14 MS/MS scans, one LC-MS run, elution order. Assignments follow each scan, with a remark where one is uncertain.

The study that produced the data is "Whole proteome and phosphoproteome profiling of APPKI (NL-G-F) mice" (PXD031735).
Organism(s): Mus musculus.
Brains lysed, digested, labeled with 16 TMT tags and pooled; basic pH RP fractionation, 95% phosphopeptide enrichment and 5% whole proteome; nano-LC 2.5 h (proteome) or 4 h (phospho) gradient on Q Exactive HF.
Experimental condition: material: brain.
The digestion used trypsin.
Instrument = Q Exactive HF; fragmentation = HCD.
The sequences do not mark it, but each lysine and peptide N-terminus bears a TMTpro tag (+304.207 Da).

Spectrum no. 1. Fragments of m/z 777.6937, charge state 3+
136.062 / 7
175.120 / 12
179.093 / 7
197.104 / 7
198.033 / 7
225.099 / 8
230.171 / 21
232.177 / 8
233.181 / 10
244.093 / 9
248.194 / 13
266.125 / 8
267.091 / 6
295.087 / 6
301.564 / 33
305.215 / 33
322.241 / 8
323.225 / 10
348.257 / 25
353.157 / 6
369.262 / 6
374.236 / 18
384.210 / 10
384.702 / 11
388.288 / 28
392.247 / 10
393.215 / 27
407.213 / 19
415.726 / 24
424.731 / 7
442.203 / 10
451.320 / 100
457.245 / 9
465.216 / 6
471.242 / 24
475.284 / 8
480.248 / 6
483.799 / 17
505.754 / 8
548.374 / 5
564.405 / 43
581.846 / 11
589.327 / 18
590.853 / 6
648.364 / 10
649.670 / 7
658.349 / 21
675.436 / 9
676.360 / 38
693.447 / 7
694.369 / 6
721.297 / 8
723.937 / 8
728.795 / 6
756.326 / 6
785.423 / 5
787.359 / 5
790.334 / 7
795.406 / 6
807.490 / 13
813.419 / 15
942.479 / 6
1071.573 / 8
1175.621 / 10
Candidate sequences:
  ST[+79.9663]NSHQS[+79.9663]STENELK with an M+1 precursor 25%
  ST[+79.9663]NSHQSS[+79.9663]TENELK with an M+1 precursor 20%
  ST[+79.9663]NSHQSST[+79.9663]ENELK with an M+1 precursor 10%
  S[+79.9663]TNSHQS[+79.9663]STENELK with an M+1 precursor 10%
  something unlisted 35%
Assigned peaks, assuming the first: intact tag = 305.215, internal SHQ = 353.157, b1+ = 392.247, b5-H3PO4++ = 407.213, y1+ = 451.320, b6-H3PO4++ = 471.242, b2-H3PO4+ = 475.284, y2+ = 564.405, b3-H3PO4+ = 589.327, y3-H2O+ = 675.436, b4-H3PO4+ = 676.360, y3+ = 693.447, b4-H2O+ = 756.326, y4+ = 807.490, b5-H3PO4+ = 813.419

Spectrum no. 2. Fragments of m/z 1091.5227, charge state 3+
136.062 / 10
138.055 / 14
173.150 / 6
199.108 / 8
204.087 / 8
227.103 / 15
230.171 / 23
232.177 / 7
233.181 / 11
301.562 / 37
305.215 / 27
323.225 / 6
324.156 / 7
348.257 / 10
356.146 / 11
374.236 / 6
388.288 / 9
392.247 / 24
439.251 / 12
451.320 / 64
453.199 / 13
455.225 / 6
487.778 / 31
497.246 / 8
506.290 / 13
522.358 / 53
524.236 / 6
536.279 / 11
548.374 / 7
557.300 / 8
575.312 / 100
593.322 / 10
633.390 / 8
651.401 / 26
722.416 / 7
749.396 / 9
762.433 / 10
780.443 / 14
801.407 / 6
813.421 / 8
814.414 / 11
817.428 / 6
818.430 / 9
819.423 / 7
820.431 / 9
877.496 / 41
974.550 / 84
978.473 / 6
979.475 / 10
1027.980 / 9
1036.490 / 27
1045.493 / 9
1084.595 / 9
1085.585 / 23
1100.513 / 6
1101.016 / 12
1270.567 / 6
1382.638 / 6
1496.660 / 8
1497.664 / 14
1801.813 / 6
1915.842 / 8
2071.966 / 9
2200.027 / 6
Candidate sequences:
  SNS[+79.9663]PENRVPTQQSEDDQPPEEAK with an M+2 precursor 60%
  SNSPENRVPTQQS[+79.9663]EDDQPPEEAK with an M+2 precursor 10%
  SNSPEN[+0.9840]RVPT[+79.9663]QQSEDDQPPEEAK with an M+1 precursor 10%
  SNSPENRVPT[+79.9663]Q[+0.9840]QSEDDQPPEEAK with an M+1 precursor 5%
Species: Mus musculus
Assigned peaks, assuming the first: internal PT = 199.108, internal PE = 227.103, intact tag = 305.215, internal PPE = 324.156, internal PEE = 356.146, b1+ = 392.247, y5++ = 439.251, y1+ = 451.320, internal PPEE = 453.199, internal PTQQ = 455.225, y6++ = 487.778, internal PENR = 497.246, b2+ = 506.290, y2+ = 522.358, internal PPEEA = 524.236, b7-H3PO4++ = 536.279, b3-H3PO4+ = 575.312, y3-H2O+ = 633.390, y3+ = 651.401, y4-H2O+ = 762.433, y4+ = 780.443, b5-H3PO4+ = 801.407, y5+ = 877.496, y6+ = 974.550, b15-H3PO4++ = 978.473, y7-H2O+ = 1084.595, y7-NH3+ = 1085.585

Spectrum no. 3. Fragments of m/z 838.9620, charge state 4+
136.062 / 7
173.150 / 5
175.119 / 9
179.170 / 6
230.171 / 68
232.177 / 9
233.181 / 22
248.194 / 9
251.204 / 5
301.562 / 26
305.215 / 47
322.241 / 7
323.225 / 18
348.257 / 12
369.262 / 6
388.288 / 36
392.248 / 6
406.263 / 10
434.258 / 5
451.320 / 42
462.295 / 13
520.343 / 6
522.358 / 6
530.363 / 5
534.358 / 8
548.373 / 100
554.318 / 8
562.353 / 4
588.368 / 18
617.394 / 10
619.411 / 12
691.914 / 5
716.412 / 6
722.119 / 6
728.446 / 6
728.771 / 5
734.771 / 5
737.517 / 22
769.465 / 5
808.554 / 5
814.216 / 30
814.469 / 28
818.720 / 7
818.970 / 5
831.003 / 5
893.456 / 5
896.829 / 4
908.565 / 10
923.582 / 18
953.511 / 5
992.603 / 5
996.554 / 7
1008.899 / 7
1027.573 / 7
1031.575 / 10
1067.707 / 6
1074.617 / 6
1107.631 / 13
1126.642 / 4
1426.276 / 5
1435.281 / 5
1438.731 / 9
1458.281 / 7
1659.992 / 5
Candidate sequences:
  KADS[+79.9663]DSEDKGEESKPK with an M+2 precursor 95%
Modified residues: phosphorylation on S4
Cleavages seen: 7 of 15
Species: Mus musculus
Assigned peaks: intact tag = 305.215, b1++ = 369.262, y1+ = 451.320, b3++ = 462.295, y2-H2O+ = 530.363, y4++ = 534.358, y2+ = 548.373, b5-H3PO4++ = 554.318, internal SKP = 617.394, y7++ = 691.914, b1+ = 737.517, b2+ = 808.554, b3+ = 923.582, b4-H3PO4+ = 992.603, y4+ = 1067.707, b5-H3PO4+ = 1107.631, b8-H3PO4+ = 1438.731

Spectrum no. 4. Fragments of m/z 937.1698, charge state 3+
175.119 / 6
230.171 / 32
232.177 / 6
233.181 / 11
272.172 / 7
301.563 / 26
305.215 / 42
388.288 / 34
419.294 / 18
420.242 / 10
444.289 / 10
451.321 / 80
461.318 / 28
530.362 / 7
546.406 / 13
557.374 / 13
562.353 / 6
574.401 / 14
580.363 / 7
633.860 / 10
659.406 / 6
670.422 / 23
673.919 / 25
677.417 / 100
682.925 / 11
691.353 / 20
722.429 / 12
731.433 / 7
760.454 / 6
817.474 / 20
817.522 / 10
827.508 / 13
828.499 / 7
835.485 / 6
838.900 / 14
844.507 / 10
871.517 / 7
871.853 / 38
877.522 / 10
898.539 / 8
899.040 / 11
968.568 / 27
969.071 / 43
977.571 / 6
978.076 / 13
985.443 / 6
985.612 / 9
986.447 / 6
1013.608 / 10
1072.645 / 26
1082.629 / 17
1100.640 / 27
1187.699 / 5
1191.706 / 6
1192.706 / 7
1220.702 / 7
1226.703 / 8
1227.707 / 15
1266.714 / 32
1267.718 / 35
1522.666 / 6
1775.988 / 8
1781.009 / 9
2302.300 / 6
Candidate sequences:
  RLPSSPASPS[+79.9663]PKGT[+79.9663]PEK with an M+1 precursor 98%
Modified residues: phosphorylation on S10 and phosphorylation on T14
Cleavages seen: 7 of 16
Species: Mus musculus
Assigned peaks: intact tag = 305.215, y1+ = 451.321, b1+ = 461.318, internal PK = 530.362, a2+ = 546.406, b2-NH3+ = 557.374, y2-H2O+ = 562.353, b2+ = 574.401, y2+ = 580.363, b10-H3PO4++ = 633.860, y3-H2O+ = 659.406, y7-H3PO4++ = 673.919, y3+ = 677.417, y4-H3PO4+ = 760.454, y5-H3PO4+ = 817.474, b5-H2O+ = 827.508, b5-NH3+ = 828.499, b12-H3PO4++ = 898.539, b12-H3PO4++ isotope = 899.040, a7+ = 985.612, b7+ = 1013.608, a8+ = 1072.645, b8-H2O+ = 1082.629, b8+ = 1100.640, b10-H3PO4+ = 1266.714, b10-H3PO4+ isotope = 1267.718

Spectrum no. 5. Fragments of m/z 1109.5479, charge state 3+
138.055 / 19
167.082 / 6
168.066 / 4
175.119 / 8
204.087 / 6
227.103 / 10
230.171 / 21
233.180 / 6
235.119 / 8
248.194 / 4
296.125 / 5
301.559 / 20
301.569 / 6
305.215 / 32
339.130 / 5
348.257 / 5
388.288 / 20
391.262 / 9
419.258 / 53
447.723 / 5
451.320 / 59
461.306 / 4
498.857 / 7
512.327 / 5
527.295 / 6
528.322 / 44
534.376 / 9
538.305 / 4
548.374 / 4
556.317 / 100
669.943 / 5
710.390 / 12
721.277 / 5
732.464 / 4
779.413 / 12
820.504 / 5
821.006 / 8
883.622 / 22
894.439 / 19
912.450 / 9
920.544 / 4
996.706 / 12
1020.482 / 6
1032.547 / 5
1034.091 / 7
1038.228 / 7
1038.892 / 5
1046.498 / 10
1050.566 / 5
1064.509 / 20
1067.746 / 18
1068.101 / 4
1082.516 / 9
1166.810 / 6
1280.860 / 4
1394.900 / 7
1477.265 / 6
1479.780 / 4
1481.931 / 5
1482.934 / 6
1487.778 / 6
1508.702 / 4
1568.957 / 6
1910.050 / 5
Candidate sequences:
  NHPGS[+79.9663]DTS[+79.9663]PEAEASSGGGGVALKK with an M+1 precursor 40%
  NHPGSDT[+79.9663]S[+79.9663]PEAEASSGGGGVALKK with an M+1 precursor 40%
  something unlisted 20%
Assigned peaks, assuming the first: internal PE = 227.103, internal HP = 235.119, intact tag = 305.215, a1+ = 391.262, b1+ = 419.258, b6-H3PO4++ = 447.723, y1+ = 451.320, y3++ = 498.857, a2+ = 528.322, y4++ = 534.376, b2-H2O+ = 538.305, b2+ = 556.317, b4+ = 710.390, y10-H2O++ = 732.464, b5-H3PO4+ = 779.413, y12++ = 820.504, y12++ isotope = 821.006, y2+ = 883.622, b6-H3PO4+ = 894.439, y14++ = 920.544, y3+ = 996.706, y4+ = 1067.746, y17-H3PO4++ = 1068.101, y5+ = 1166.810, y7+ = 1280.860, y9+ = 1394.900, y10+ = 1481.931, y10+ isotope = 1482.934, y11+ = 1568.957

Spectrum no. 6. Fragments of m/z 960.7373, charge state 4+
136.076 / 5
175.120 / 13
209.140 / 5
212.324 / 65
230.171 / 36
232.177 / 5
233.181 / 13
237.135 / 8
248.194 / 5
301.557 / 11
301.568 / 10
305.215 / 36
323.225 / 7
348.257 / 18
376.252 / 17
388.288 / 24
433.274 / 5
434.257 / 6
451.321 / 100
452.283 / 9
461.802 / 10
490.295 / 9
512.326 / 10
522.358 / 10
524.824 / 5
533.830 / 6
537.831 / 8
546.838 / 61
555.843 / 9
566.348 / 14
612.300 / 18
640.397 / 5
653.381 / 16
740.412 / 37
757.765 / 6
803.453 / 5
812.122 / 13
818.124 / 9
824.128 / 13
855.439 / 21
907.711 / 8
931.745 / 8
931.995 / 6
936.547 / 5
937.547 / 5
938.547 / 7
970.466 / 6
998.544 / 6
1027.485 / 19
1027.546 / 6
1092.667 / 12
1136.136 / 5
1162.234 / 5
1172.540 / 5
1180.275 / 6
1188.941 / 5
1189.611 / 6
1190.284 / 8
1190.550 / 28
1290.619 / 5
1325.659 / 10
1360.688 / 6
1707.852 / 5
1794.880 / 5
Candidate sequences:
  ANKTS[+79.9663]PTSGEGTRPGGIIHVYGDDSSDK with an M+1 precursor 65%
  ANKTSPTS[+79.9663]GEGTRPGGIIHVYGDDSSDK with an M+1 precursor 10%
  ANKTSPT[+79.9663]SGEGTRPGGIIHVYGDDSSDK with an M+1 precursor 5%
  ANKTSPTSGEGT[+79.9663]RPGGIIHVYGDDSSDK with an M+1 precursor 5%
Assigned peaks, assuming the first: imm(Y) = 136.076, internal HV-CO = 209.140, internal HV = 237.135, intact tag = 305.215, a1+ = 348.257, b1+ = 376.252, y1+ = 451.321, b3++ = 461.802, b2+ = 490.295, b4++ = 512.326, b5-H3PO4++ = 546.838, y2+ = 566.348, y3+ = 653.381, y4+ = 740.412, y5+ = 855.439, y6+ = 970.466, y7+ = 1027.485, b5-H3PO4+ = 1092.667, y8-H2O+ = 1172.540, y8+ = 1190.550

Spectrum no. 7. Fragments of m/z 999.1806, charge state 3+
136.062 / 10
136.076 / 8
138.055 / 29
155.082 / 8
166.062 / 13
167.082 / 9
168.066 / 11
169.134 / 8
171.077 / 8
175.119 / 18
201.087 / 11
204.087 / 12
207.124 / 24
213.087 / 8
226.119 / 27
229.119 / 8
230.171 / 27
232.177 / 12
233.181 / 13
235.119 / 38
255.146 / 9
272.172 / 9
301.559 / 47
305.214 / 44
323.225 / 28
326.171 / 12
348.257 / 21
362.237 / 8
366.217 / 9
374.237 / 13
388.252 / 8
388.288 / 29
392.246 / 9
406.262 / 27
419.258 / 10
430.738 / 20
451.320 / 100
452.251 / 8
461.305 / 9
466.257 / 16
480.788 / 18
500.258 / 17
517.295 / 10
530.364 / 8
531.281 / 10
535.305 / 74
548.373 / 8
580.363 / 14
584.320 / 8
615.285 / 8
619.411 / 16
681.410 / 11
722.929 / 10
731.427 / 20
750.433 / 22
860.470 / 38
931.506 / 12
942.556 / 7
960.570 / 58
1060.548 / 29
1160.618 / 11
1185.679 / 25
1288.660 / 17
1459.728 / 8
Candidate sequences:
  TEPVEAEVESTPHPQPLS[+79.9663]TEK with an M+2 precursor 95%
Modified residues: phosphorylation on S18
Cleavages seen: 10 of 20
Species: Mus musculus
Assigned peaks: intact tag = 305.214, internal EPV = 326.171, b1+ = 406.262, y1+ = 451.320, y6-H3PO4++ = 480.788, b2-H2O+ = 517.295, b2+ = 535.305, y2+ = 580.363, y3+ = 681.410, b4+ = 731.427, y4-H3PO4+ = 750.433, b5+ = 860.470, b6+ = 931.506, y6-H3PO4+ = 960.570, b7+ = 1060.548, y8-H3PO4+ = 1185.679, b9+ = 1288.660

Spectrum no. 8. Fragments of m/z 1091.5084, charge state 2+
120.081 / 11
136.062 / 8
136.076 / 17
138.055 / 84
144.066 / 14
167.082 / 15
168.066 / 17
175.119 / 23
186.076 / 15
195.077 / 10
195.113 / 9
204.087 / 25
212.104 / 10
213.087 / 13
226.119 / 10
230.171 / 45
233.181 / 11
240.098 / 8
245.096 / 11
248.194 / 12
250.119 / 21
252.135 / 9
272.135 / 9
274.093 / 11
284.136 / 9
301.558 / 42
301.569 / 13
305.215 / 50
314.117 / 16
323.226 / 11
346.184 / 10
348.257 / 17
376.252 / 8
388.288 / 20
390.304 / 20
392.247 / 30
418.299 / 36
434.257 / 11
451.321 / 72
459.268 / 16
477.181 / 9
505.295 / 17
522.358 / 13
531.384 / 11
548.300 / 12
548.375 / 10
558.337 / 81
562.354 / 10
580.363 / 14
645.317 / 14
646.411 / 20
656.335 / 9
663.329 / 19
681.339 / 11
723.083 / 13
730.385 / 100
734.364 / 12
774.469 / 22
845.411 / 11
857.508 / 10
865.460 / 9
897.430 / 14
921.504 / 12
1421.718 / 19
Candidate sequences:
  SSSDALS[+79.9663]ASFN[+0.9840]GDVLGNR 90%
Modified residues: phosphorylation on S7 and deamidation on N11
Cleavages seen: 9 of 17
Species: Mus musculus
Assigned peaks: imm(F) = 120.081, y1+ = 175.119, y2-NH3+ = 272.135, intact tag = 305.215, y3+ = 346.184, b1+ = 392.247, y4+ = 459.268, b3-H2O+ = 548.300, y5+ = 558.337, y6-NH3+ = 656.335, b4-H2O+ = 663.329, b4+ = 681.339, y7+ = 730.385, b5-H2O+ = 734.364, y8+ = 845.411, b6+ = 865.460

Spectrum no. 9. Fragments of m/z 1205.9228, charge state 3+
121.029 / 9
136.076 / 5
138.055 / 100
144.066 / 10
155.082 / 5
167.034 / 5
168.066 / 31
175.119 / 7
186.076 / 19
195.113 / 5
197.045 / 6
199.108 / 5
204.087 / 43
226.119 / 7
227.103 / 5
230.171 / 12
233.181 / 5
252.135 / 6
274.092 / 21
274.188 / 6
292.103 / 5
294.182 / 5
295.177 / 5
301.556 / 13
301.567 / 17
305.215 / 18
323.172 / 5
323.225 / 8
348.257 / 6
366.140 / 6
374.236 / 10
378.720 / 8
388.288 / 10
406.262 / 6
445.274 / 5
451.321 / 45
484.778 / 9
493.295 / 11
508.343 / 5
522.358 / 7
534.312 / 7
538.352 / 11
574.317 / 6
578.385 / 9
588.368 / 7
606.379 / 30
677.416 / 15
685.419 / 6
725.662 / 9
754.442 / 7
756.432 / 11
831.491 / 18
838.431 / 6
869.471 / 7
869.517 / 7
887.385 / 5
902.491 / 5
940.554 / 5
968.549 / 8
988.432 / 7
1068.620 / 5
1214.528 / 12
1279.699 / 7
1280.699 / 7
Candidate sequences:
  TSLPQHVM[+15.9949]EPPVGAAAAGTS[+79.9663]GSSLDS[+79.9663]FSK with an M+2 precursor 25%
  TSLPQHVM[+15.9949]EPPVGAAAAGTSGSS[+79.9663]LDS[+79.9663]FSK with an M+2 precursor 20%
  TSLPQHVM[+15.9949]EPPVGAAAAGTSGS[+79.9663]SLDS[+79.9663]FSK with an M+2 precursor 20%
  TSLPQHVM[+15.9949]EPPVGAAAAGT[+79.9663]SGSSLDS[+79.9663]FSK with an M+2 precursor 20%
  something unlisted 15%
Species: Mus musculus
Assigned peaks, assuming the first: internal PPV = 294.182, intact tag = 305.215, b1+ = 406.262, y1+ = 451.321, b6++ = 484.778, b2+ = 493.295, b7++ = 534.312, y2+ = 538.352, a3+ = 578.385, b3-H2O+ = 588.368, b3+ = 606.379, y3+ = 685.419, y4-H3PO4+ = 754.442, b5+ = 831.491, y5-H3PO4+ = 869.471, a6+ = 940.554, b6+ = 968.549, b9-CH4SO+ = 1279.699, b9-CH4SO+ isotope = 1280.699

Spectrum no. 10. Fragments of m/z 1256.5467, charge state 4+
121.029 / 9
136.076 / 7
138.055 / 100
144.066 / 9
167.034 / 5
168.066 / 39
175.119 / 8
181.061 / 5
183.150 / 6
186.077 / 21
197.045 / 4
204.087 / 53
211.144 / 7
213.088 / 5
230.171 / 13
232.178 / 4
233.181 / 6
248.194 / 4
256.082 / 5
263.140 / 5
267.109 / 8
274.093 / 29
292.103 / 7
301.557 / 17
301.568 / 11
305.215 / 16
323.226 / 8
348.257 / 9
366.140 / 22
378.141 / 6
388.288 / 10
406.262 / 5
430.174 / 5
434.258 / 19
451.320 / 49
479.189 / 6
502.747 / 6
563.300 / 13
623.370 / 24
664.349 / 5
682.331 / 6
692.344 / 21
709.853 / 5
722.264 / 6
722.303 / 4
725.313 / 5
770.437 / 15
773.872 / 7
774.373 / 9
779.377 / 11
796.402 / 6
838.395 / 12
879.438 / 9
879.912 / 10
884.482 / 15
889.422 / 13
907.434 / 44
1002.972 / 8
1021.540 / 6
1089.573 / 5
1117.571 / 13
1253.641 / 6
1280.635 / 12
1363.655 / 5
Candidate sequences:
  EEESQPLYHEETIDLGGDEFASEENEPT[+79.9663]S[+79.9663]EGSHNFGDK with an M+2 precursor 25%
  EEESQPLYHEETIDLGGDEFAS[+79.9663]EENEPTS[+79.9663]EGSHNFGDK with an M+2 precursor 20%
  EEESQPLYHEETIDLGGDEFAS[+79.9663]EENEPTSEGS[+79.9663]HNFGDK with an M+2 precursor 15%
  EEESQPLYHEETIDLGGDEFASEENEPT[+79.9663]SEGS[+79.9663]HNFGDK with an M+2 precursor 10%
  something unlisted 30%
Assigned peaks, assuming the first: imm(Y) = 136.076, intact tag = 305.215, a1+ = 406.262, internal YHE = 430.174, b1+ = 434.258, y1+ = 451.320, b2+ = 563.300, y3+ = 623.370, a3+ = 664.349, y10-H3PO4++ = 682.331, b3+ = 692.344, y4+ = 770.437, b10++ = 773.872, b10++ isotope = 774.373, b4+ = 779.377, b11++ = 838.395, a5+ = 879.438, b12-H2O++ = 879.912, y5+ = 884.482, b5-H2O+ = 889.422, b5+ = 907.434, b14++ = 1002.972, y6+ = 1021.540, a7+ = 1089.573, b7+ = 1117.571, b8+ = 1280.635, y10-H3PO4+ = 1363.655

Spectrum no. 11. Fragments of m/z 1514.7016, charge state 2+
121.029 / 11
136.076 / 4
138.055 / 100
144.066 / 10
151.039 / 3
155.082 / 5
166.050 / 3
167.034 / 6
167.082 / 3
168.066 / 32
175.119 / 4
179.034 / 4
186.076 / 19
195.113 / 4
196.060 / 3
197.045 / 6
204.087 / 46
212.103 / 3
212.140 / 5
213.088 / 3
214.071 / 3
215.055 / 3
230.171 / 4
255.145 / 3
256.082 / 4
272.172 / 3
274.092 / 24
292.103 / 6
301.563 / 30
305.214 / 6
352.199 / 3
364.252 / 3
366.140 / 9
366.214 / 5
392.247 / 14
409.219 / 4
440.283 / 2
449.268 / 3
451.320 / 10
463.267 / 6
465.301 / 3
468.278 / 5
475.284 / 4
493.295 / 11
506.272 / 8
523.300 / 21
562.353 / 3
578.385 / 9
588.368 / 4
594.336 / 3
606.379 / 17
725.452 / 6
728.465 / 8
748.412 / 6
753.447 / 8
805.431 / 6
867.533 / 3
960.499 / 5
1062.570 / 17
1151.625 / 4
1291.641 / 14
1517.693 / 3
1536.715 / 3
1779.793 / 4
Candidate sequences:
  STLFLS[+79.9663]TDAGDEDGGDSGLGPGAPPGPR with an M+1 precursor 60%
  STLFLST[+79.9663]DAGDEDGGDSGLGPGAPPGPR with an M+1 precursor 30%
Species: Mus musculus
Assigned peaks, assuming the first: y1+ = 175.119, internal GPG = 212.103, y2-NH3+ = 255.145, y2+ = 272.172, intact tag = 305.214, a1+ = 364.252, b1+ = 392.247, y4-NH3+ = 409.219, a2+ = 465.301, b2-H2O+ = 475.284, b2+ = 493.295, y5-NH3+ = 506.272, y5+ = 523.300, a3+ = 578.385, b3-H2O+ = 588.368, y6+ = 594.336, b3+ = 606.379, a4+ = 725.452, y8+ = 748.412, b4+ = 753.447, y9+ = 805.431, y12+ = 1062.570, b8-H3PO4+ = 1151.625, y15+ = 1291.641, y17-H2O+ = 1517.693

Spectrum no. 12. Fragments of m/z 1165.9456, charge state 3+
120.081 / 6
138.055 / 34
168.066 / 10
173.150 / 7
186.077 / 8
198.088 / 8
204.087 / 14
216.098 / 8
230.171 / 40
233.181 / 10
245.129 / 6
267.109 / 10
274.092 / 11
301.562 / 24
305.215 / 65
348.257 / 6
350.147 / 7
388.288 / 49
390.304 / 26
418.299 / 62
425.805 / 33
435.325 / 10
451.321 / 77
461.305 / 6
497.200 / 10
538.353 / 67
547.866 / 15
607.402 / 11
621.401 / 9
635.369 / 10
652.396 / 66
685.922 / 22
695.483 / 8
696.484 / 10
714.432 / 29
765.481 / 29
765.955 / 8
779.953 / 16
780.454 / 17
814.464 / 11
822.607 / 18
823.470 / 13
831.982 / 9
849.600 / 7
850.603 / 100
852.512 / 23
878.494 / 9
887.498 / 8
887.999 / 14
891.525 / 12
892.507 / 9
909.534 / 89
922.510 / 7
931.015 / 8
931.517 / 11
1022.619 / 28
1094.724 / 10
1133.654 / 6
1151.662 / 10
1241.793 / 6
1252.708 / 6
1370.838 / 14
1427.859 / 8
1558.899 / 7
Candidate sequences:
  LKPFFEGMSQSS[+79.9663]SQTEIGSLNSK with an M+1 precursor 45%
  LKPFFEGMSQSSS[+79.9663]QTEIGSLNSK with an M+1 precursor 40%
  LKPFFEGMSQS[+79.9663]SSQTEIGSLNSK with an M+1 precursor 5%
Species: Mus musculus
Assigned peaks, assuming the first: imm(F) = 120.081, internal SQ-H2O = 198.088, internal SQ = 216.098, internal PF = 245.129, intact tag = 305.215, a1+ = 390.304, b1+ = 418.299, b2++ = 425.805, y1+ = 451.321, y2+ = 538.353, b4++ = 547.866, b5++ = 621.401, y3-NH3+ = 635.369, y3+ = 652.396, b6++ = 685.922, b7++ = 714.432, y4+ = 765.481, b8++ = 779.953, b8++ isotope = 780.454, b9-H2O++ = 814.464, a2+ = 822.607, b9++ = 823.470, b2+ = 850.603, y5+ = 852.512, b10-H2O++ = 878.494, b10++ = 887.498, b10++ isotope = 887.999, y6-H2O+ = 891.525, y6-NH3+ = 892.507, y6+ = 909.534, b11++ = 931.015, b11++ isotope = 931.517, y7+ = 1022.619, b4+ = 1094.724, y8-H2O+ = 1133.654, y8+ = 1151.662, b5+ = 1241.793, y9+ = 1252.708, b6+ = 1370.838, b7+ = 1427.859, b8+ = 1558.899

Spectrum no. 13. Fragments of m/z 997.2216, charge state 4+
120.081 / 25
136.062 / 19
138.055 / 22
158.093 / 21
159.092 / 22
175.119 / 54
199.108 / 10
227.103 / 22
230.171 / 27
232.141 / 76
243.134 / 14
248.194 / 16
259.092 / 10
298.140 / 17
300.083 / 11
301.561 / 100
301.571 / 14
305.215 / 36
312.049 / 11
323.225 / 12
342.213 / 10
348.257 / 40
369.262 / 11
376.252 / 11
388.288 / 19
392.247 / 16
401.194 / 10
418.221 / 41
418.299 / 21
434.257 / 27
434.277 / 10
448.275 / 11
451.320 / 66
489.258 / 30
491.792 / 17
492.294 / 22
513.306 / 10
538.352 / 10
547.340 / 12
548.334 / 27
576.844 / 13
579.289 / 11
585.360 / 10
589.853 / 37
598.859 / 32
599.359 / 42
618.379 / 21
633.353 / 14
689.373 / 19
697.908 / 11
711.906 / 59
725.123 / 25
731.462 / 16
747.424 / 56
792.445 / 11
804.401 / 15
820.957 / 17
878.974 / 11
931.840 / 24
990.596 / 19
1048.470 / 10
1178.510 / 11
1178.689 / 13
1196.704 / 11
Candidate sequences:
  RPHSLSITPEAFDS[+79.9663]DEELGDILEEDDSLAWGR with an M+2 precursor 90%
Modified residues: phosphorylation on S14
Cleavages seen: 14 of 31
Species: Mus musculus
Assigned peaks: imm(F) = 120.081, y1-NH3+ = 158.093, imm(W) = 159.092, y1+ = 175.119, internal TP = 199.108, internal PE = 227.103, y2+ = 232.141, internal EL = 243.134, internal EE = 259.092, internal PEA = 298.140, intact tag = 305.215, y3-NH3+ = 401.194, y3+ = 418.221, b5++ = 448.275, y4+ = 489.258, b6++ = 491.792, b6++ isotope = 492.294, b7++ = 548.334, b8-H2O++ = 589.853, b8++ = 598.859, b8++ isotope = 599.359, y6+ = 689.373, b10++ = 711.906, b11++ = 747.424, y7+ = 804.401, b12++ = 820.957, y9+ = 1048.470, b8-H2O+ = 1178.689, b8+ = 1196.704

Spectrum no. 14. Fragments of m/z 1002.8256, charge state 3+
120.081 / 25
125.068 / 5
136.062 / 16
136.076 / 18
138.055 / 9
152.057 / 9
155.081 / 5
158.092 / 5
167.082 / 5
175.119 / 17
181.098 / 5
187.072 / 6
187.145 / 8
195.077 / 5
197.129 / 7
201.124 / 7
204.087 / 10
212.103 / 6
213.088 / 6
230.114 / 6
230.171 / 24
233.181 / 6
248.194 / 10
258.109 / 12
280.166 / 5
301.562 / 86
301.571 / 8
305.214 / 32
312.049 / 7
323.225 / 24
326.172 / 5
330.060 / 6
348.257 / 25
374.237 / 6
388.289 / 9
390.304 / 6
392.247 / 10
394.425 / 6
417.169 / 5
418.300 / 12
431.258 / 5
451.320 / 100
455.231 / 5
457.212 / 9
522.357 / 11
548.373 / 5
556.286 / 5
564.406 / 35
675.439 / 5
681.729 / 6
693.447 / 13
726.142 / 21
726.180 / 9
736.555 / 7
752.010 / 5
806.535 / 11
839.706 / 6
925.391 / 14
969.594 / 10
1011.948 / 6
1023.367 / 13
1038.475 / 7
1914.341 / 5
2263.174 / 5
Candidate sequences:
  SM[+15.9949]DS[+79.9663]SDLSDGAVTLQEYLELK with an M+1 precursor 55%
  SM[+15.9949]DSS[+79.9663]DLSDGAVTLQEYLELK with an M+1 precursor 30%
  something unlisted 15%
Species: Mus musculus
Assigned peaks, assuming the first: imm(Y) = 136.076, intact tag = 305.214, b1+ = 392.247, y1+ = 451.320, y2+ = 564.406, y3-H2O+ = 675.439, y3+ = 693.447, y4+ = 806.535, b6-H3PO4+ = 925.391, y5+ = 969.594, b6+ = 1023.367, b7-H3PO4+ = 1038.475